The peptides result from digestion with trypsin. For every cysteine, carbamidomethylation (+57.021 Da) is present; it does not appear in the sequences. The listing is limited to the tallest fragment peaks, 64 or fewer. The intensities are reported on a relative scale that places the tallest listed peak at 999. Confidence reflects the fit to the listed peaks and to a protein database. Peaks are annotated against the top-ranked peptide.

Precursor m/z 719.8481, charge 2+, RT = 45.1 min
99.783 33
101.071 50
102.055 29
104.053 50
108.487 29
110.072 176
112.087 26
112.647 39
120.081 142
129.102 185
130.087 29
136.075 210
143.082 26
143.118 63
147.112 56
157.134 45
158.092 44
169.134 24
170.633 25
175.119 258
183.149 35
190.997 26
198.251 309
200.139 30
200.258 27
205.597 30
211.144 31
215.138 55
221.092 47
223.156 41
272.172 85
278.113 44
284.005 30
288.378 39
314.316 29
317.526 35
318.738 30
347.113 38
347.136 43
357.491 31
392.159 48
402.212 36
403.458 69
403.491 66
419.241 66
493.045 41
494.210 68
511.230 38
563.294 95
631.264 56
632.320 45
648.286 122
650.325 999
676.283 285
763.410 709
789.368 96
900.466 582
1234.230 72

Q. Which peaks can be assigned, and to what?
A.
y1 +R 175.119
y3 +PF 419.241
y5 +GS 563.294
y6 +S 650.325
y7 +I 763.410
y8 +H 900.466
b2 +YG 221.092
b3 +G 278.113
b4 +N 392.159
b6 +FH 676.283
b7 +I 789.368
y1-NH3 158.092
y3-NH3 402.212
y6-H2O 632.320
a6 648.286
immonium H 110.072
immonium R-NH3 112.087
immonium F 120.081
immonium Y 136.075

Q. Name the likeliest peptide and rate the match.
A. YGGNFHISGSPFR
Assignment confidence: secure, 99%
Could also be: none close

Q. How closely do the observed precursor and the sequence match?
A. The expected m/z is 719.8468, making the error +1.9 ppm.

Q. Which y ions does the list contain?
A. y1, y3, y5, y6, y7 and y8.